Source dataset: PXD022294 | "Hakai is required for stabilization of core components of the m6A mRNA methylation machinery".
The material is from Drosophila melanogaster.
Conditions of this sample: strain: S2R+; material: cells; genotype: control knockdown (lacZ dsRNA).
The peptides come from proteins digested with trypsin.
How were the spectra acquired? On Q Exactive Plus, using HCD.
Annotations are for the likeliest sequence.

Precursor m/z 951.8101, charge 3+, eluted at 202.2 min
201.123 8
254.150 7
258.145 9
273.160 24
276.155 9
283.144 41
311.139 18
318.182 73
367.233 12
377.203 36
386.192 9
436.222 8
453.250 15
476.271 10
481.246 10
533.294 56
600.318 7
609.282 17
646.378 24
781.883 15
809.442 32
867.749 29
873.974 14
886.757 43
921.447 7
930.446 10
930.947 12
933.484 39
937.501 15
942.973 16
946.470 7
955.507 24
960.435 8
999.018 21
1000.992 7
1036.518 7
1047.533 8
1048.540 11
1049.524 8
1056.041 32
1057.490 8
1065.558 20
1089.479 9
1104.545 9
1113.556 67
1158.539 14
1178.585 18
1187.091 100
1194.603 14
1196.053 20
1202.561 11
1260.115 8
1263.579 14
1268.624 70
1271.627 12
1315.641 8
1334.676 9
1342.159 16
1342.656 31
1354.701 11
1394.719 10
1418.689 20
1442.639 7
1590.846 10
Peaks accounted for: 276.155 is y2 | 377.203 is y3 | 476.271 is y4 | 533.294 is y5 | 646.378 is y6 | 809.442 is y7 | 937.501 is y8 | 1065.558 is y9 | 1194.603 is y10 | 1394.719 is y12 | 1590.846 is y14 | 873.974 is y15²⁺ | 955.507 is y16²⁺ | 999.018 is y17²⁺ | 1056.041 is y18²⁺ | 1113.556 is y19²⁺ | 1187.091 is y20²⁺ | 1268.624 is y21²⁺ | 1342.159 is y22²⁺ | 318.182 is b3 | 481.246 is b4 | 1263.579 is b10 | 258.145 is y2-H2O | 1048.540 is y9-NH3 | 1178.585 is y20-NH3²⁺ | 1260.115 is y21-NH3²⁺ | 1089.479 is b9-H2O | 453.250 is a4 | 201.123 is internal SL | 283.144 is internal FY-CO | 311.139 is internal FY | 1342.656 is y22²⁺ isotope
Peptide: GLFYFDNSYRPVSLEQQYIGVTEK (0.99)
Modified residues: none
Formula: C132H193N31O40
Error: +2.2 ppm
Source protein: U5 small nuclear ribonucleoprotein 200 kDa helicase (Brr2, Q9VUV9)
Protein's organism: Drosophila melanogaster
Residues the ladder does not order: G1-L2, P11-V12, S13-L14, E23-K24